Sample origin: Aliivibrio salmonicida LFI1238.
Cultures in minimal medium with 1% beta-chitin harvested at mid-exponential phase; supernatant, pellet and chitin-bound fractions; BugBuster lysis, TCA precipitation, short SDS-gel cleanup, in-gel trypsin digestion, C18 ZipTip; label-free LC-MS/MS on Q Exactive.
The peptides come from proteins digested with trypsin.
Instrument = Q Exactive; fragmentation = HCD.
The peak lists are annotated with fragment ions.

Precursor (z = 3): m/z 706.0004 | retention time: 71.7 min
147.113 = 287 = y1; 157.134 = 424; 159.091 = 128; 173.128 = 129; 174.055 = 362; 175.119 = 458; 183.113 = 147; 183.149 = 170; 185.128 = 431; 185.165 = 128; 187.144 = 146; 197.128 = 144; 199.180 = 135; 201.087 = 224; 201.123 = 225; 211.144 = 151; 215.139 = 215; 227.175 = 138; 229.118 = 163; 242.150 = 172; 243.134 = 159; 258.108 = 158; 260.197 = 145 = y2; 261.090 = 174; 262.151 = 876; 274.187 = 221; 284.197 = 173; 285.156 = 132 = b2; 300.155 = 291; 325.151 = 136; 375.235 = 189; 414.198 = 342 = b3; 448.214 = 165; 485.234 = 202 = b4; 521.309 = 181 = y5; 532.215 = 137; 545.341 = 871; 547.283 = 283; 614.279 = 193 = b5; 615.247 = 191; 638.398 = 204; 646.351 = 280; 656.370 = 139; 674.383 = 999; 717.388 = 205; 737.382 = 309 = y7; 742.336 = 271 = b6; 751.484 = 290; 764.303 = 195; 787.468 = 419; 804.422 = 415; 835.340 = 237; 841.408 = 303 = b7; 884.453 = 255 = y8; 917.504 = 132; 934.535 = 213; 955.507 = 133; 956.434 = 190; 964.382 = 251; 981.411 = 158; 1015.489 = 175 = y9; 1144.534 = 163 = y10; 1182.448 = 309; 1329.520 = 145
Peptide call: (+57.02)-LNEAEQVMEMFSEGFGLK
Confidence in the match: possible